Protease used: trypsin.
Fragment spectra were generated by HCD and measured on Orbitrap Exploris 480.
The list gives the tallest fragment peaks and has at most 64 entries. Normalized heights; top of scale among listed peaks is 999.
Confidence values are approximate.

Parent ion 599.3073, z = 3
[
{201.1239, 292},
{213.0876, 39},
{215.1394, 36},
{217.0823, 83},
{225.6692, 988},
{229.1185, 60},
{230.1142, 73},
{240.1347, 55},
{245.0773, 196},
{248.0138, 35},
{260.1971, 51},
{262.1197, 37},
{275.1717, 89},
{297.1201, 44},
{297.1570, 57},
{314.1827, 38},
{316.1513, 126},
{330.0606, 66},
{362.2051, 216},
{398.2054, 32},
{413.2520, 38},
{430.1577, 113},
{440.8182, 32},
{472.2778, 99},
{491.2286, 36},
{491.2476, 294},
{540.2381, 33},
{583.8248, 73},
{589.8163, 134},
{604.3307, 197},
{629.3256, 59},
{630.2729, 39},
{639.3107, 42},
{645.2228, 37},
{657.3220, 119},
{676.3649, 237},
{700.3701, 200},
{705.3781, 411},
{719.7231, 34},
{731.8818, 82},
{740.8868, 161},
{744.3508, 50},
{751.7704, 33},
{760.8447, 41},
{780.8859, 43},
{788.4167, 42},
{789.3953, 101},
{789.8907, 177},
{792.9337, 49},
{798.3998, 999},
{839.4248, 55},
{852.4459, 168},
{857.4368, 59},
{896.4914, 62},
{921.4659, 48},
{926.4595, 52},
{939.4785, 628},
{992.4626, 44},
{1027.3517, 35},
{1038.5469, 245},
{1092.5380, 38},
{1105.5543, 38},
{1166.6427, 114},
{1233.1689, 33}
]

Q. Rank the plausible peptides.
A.
1) SLDEGQKVSFTIESGAK, probability 99%

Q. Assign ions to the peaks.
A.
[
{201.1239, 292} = b2,
{213.0876, 39} = none,
{215.1394, 36} = int(TI),
{217.0823, 83} = int(ES),
{225.6692, 988} = none,
{229.1185, 60} = int(LD),
{230.1142, 73} = none,
{240.1347, 55} = none,
{245.0773, 196} = int(DE),
{248.0138, 35} = none,
{260.1971, 51} = none,
{262.1197, 37} = none,
{275.1717, 89} = y3,
{297.1201, 44} = none,
{297.1570, 57} = none,
{314.1827, 38} = int(GQK),
{316.1513, 126} = b3,
{330.0606, 66} = none,
{362.2051, 216} = y4,
{398.2054, 32} = none,
{413.2520, 38} = int(GQKV),
{430.1577, 113} = int(DEGQ),
{440.8182, 32} = none,
{472.2778, 99} = none,
{491.2286, 36} = none,
{491.2476, 294} = y5,
{540.2381, 33} = none,
{583.8248, 73} = y11++,
{589.8163, 134} = none,
{604.3307, 197} = y6,
{629.3256, 59} = none,
{630.2729, 39} = b6,
{639.3107, 42} = none,
{645.2228, 37} = none,
{657.3220, 119} = none,
{676.3649, 237} = y13++,
{700.3701, 200} = none,
{705.3781, 411} = y7,
{719.7231, 34} = none,
{731.8818, 82} = y14-H2O++,
{740.8868, 161} = y14++,
{744.3508, 50} = none,
{751.7704, 33} = none,
{760.8447, 41} = none,
{780.8859, 43} = b15-H2O++,
{788.4167, 42} = none,
{789.3953, 101} = y15-H2O++,
{789.8907, 177} = b15++,
{792.9337, 49} = none,
{798.3998, 999} = y15++,
{839.4248, 55} = b8-H2O,
{852.4459, 168} = y8,
{857.4368, 59} = b8,
{896.4914, 62} = none,
{921.4659, 48} = y9-H2O,
{926.4595, 52} = b9-H2O,
{939.4785, 628} = y9,
{992.4626, 44} = none,
{1027.3517, 35} = none,
{1038.5469, 245} = y10,
{1092.5380, 38} = none,
{1105.5543, 38} = none,
{1166.6427, 114} = y11,
{1233.1689, 33} = none
]